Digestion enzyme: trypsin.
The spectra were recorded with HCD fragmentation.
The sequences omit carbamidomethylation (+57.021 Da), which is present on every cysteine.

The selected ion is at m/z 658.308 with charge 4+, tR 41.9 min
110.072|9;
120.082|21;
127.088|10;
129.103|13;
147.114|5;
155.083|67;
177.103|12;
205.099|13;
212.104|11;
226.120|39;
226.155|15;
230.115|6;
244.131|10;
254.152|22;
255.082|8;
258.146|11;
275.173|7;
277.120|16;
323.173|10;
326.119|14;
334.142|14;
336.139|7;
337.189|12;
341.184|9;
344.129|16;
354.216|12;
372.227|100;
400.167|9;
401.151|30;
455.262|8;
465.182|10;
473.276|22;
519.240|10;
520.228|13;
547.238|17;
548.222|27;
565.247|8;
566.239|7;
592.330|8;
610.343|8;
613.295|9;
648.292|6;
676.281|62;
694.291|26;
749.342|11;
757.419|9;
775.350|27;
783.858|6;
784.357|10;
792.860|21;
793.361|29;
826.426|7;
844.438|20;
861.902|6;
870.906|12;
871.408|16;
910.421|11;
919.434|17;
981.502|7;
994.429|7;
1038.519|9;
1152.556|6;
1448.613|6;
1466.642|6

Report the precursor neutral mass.
2629.203 Da, the result of (m/z minus 1.00728) times 4.

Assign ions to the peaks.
[(110.072, "imm. H"), (120.082, "imm. F"), (127.088, "internal PG-CO"), (129.103, "y1-H2O"), (147.114, "y1"), (155.083, "internal PG"), (177.103, "internal GF-CO"), (205.099, "internal GF"), (212.104, "b2-H2O"), (226.120, "internal PQ"), (230.115, "b2"), (244.131, "internal GVS"), (254.152, "internal VPG"), (258.146, "y2-NH3"), (275.173, "y2"), (277.120, "internal FE"), (334.142, "internal GFE"), (336.139, "internal MGF"), (341.184, "internal PGVS"), (344.129, "b3-NH3"), (354.216, "y3-H2O"), (372.227, "y3"), (400.167, "b4-H2O"), (401.151, "b4-NH3"), (455.262, "y4-H2O"), (465.182, "internal MGFE"), (473.276, "y4"), (547.238, "b5-H2O"), (548.222, "b5-NH3"), (565.247, "b5"), (592.330, "y5-H2O"), (613.295, "y17³⁺"), (676.281, "b6-H2O"), (694.291, "b6"), (749.342, "y13²⁺"), (775.350, "b7-H2O"), (783.858, "y14-H2O²⁺"), (784.357, "y14-H2O²⁺+i"), (792.860, "y14²⁺"), (793.361, "b7"), (826.426, "y7-H2O"), (844.438, "y7"), (861.902, "y16-H2O²⁺"), (870.906, "y16²⁺"), (871.408, "y16²⁺+i"), (910.421, "y17-H2O²⁺"), (919.434, "y17²⁺"), (981.502, "y8"), (1038.519, "y9"), (1152.556, "y10")]

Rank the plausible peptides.
QTMGFEVPGVSSEENGHSFHTPQK (0.99)

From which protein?
HBS1-like protein (HBS1L, Q9Y450), residues 172 to 195.

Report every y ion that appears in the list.
y1, y2, y3, y4, y7, y8, y9, y10, y13, y14, y16 and y17.